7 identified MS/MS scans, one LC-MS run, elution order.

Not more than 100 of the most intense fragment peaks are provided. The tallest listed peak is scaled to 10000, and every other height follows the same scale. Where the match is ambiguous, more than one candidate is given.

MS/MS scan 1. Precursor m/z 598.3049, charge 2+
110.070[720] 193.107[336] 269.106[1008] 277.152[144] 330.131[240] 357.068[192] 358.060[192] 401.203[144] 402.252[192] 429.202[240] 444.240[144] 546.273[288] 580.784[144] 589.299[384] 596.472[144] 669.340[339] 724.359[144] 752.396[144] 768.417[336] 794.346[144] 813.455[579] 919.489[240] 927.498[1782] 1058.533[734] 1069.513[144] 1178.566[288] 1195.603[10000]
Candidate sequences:
#1 HMNNTPVNLR (confidence 90%)
Mass error: +2.1 ppm; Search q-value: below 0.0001
Labelled peaks:
mz,ion
813.455,y7
927.498,y8 +N
1058.533,y9 +M
269.106,b2 +HM
794.346,b7
589.299,precursor-H2O(2+)
1195.603,precursor
110.070,H immonium

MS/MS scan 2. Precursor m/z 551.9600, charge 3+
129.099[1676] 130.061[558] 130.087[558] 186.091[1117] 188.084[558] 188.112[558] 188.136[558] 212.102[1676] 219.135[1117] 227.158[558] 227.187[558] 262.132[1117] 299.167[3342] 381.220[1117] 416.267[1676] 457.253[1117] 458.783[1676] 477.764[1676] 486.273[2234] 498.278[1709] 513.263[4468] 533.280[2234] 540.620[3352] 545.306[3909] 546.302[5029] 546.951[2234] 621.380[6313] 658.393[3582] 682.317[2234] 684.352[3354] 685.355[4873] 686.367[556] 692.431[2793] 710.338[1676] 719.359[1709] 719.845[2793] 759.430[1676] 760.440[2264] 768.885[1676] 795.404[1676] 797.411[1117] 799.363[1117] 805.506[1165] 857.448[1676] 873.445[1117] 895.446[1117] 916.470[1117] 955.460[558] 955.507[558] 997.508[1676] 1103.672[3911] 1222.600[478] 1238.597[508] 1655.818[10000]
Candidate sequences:
#1 ADLRNNPNTIEQLR (confidence 90%)
Mass error: -0.8 ppm; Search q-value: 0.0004
Labelled peaks:
mz,ion
416.267,y3 +QLR
545.306,y4 +E
658.393,y5 +I
759.430,y6 +T
684.352,b6
895.446,b8 +PN
1238.597,b11 +TIE

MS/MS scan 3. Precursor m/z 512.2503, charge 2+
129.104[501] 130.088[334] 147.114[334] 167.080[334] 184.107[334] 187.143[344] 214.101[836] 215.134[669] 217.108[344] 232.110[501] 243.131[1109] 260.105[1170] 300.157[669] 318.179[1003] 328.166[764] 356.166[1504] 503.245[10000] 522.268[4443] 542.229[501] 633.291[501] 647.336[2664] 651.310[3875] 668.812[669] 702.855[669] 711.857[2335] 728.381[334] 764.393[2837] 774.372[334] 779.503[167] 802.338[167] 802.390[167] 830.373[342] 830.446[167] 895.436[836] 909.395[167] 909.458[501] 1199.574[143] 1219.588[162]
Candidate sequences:
#1 QMIEGFGGGK (confidence 99%)
Mass error: +0.5 ppm; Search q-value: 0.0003
Labelled peaks:
mz,ion
147.114,y1 +K
318.179,y4 +GGG
522.268,y6 +GF
651.310,y7 +E
764.393,y8 +I
895.436,y9 +M
260.105,b2 +QM
129.104,y1-H2O
130.088,y1-NH3
633.291,y7-H2O
356.166,b3-NH3
542.229,b5-NH3
232.110,a2
503.245,precursor-H2O(2+)
300.157,IEG internal

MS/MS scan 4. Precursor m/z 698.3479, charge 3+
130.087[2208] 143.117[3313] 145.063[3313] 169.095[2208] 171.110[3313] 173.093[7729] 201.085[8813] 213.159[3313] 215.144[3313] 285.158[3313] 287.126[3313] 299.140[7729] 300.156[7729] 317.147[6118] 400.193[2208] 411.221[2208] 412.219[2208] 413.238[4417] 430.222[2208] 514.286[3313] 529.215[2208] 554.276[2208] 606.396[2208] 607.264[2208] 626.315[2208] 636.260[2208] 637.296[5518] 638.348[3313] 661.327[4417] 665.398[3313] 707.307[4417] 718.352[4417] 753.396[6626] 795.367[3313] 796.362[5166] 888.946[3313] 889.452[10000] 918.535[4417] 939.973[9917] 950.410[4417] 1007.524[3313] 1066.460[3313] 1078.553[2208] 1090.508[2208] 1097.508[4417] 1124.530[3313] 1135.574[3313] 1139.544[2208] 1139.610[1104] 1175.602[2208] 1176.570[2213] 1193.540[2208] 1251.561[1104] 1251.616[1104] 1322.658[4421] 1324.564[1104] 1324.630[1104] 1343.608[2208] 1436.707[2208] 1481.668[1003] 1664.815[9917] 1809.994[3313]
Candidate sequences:
#1 SGATINDIADGAGVEYHFKK (confidence 90%)
Mass error: -0.3 ppm; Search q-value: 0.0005
Labelled peaks:
mz,ion
1007.524,y8
1078.553,y9 +A
1135.574,y10 +G
661.327,y12(2+) +AD
888.946,y16(2+)
145.063,b2 +SG
317.147,b4 +AT
430.222,b5 +I
130.087,y1-NH3
299.140,b4-H2O
412.219,b5-H2O

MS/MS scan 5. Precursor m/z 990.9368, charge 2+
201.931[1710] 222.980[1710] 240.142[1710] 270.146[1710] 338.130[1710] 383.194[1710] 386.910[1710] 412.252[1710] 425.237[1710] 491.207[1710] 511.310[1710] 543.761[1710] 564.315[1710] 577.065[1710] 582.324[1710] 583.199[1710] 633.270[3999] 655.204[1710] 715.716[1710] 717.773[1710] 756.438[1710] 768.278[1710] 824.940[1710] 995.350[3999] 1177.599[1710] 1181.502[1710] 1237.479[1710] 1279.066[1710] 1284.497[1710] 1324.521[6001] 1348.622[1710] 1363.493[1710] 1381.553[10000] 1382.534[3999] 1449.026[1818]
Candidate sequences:
#1 LGSLSAAGSEIC(+57.02)DSYC(+57.02)YK (confidence 90%)
Mass error: -0.7 ppm; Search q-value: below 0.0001
Labelled peaks:
mz,ion
633.270,y4
995.350,y7 +C(+57.02)DS
1237.479,y9 +EI
1324.521,y10 +S
1381.553,y11 +G
1348.622,b14
717.773,y12-H2O(2+)
582.324,b7-H2O

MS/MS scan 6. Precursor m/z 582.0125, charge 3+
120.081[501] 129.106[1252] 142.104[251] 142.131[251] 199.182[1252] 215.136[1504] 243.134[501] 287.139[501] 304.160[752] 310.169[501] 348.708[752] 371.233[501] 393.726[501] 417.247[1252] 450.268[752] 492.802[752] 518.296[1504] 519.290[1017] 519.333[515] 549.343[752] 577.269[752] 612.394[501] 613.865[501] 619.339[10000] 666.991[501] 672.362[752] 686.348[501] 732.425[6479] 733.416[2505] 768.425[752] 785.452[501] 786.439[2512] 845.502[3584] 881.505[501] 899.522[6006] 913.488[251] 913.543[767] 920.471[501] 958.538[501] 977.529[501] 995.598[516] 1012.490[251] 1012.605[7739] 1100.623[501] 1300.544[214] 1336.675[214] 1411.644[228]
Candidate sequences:
#1 VKEGITSALLITTIER (confidence 98%)
Mass error: +0.8 ppm; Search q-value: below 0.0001
Labelled peaks:
mz,ion
304.160,y2 +ER
417.247,y3 +I
518.296,y4 +T
619.339,y5 +T
310.169,y5(2+)
732.425,y6 +I
845.502,y7 +L
786.439,b8
393.726,b8(2+)
899.522,b9 +L
450.268,b9(2+)
1012.605,b10 +L
613.865,b12(2+) +IT
785.452,b15(2+) +TIE
287.139,y2-NH3
768.425,b8-H2O
881.505,b9-H2O
243.134,IE internal

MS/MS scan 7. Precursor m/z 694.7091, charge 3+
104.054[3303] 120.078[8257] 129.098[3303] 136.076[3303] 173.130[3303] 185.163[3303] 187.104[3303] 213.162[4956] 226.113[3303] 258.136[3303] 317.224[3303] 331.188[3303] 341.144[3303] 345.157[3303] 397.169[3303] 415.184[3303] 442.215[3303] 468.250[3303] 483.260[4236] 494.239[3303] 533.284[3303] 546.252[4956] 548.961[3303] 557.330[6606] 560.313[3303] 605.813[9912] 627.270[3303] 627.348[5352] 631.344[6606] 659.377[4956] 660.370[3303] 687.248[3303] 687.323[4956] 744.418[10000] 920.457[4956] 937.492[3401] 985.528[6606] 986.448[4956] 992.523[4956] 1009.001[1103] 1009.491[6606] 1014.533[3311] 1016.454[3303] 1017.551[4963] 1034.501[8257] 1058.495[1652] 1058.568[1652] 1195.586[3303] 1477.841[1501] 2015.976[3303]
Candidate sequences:
#1 SPVYIAIQPGADDVVPLAEK (confidence 90%)
Mass error: +0.5 ppm; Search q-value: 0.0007
Labelled peaks:
mz,ion
557.330,y5
985.528,y9
605.813,y12(2+) +PGA
560.313,b5
631.344,b6 +A
744.418,b7 +I
1195.586,b12-NH3
341.144,PGAD internal
136.076,Y immonium

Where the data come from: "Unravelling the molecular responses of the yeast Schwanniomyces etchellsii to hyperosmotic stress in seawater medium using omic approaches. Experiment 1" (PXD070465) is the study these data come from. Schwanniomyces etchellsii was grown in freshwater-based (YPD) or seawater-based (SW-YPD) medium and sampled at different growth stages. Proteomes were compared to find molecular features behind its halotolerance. Conditions of this sample: organism: Schwanniomyces etchellsii; strain: CECT 11406; material: yeast cells. The peptides result from digestion with trypsin. Data acquired on TripleTOF 6600+.